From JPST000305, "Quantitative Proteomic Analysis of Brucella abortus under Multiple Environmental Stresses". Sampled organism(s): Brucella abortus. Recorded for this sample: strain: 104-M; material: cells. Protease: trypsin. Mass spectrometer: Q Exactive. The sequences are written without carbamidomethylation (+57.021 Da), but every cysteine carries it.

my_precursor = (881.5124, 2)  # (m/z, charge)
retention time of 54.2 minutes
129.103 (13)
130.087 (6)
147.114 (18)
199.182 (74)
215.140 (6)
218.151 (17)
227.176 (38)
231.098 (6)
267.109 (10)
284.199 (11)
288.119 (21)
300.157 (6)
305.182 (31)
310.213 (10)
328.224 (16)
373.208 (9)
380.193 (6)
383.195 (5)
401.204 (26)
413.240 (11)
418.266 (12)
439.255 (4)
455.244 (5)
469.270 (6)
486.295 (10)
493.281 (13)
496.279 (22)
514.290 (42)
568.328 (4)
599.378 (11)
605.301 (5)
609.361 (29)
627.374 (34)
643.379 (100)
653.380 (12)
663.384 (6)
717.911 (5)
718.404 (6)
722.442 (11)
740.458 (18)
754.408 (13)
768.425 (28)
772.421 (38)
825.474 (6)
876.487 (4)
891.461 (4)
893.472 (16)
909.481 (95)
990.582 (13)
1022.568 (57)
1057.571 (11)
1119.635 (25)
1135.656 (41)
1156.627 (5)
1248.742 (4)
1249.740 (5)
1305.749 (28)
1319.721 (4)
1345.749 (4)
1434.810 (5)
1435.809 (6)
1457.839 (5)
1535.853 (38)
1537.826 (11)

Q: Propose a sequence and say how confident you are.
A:
- IITEGLLIHEPQLSAK: 0.99

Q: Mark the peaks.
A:
m/z 643.379: y6
m/z 909.481: y8
m/z 199.182: a2
m/z 1022.568: y9
m/z 514.290: b5
m/z 1135.656: y10
m/z 227.176: b2
m/z 1535.853: y14
m/z 772.421: y7
m/z 627.374: b6
m/z 305.182: y3
m/z 609.361: b6-H2O
m/z 768.425: y14²⁺
m/z 1305.749: y12
m/z 401.204: int(ITEG)
m/z 1119.635: b10
m/z 496.279: b5-H2O
m/z 288.119: int(TEG)
m/z 740.458: b7
m/z 147.114: y1
m/z 218.151: y2
m/z 328.224: b3
m/z 493.281: int(LIHE)
m/z 754.408: y7-H2O
m/z 129.103: y1-H2O
m/z 653.380: y12²⁺
m/z 418.266: y4
m/z 413.240: int(EGLL)
m/z 722.442: b7-H2O
m/z 284.199: int(GLL)
m/z 599.378: a6
m/z 486.295: a5
m/z 310.213: b3-H2O
m/z 267.109: int(HE)
m/z 130.087: y1-NH3
m/z 1435.809: y13 M+1
m/z 380.193: int(IHE)
m/z 300.157: int(EGL)
m/z 231.098: int(TE)
m/z 215.140: int(IT)
m/z 1457.839: b13
m/z 1434.810: y13
m/z 717.911: y13²⁺
m/z 1249.740: y11 M+1
m/z 455.244: y8²⁺
m/z 1248.742: y11
m/z 891.461: y8-H2O
m/z 568.328: y10²⁺
m/z 439.255: b4-H2O

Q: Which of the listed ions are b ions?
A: b2, b3, b5, b6, b7, b10 and b13.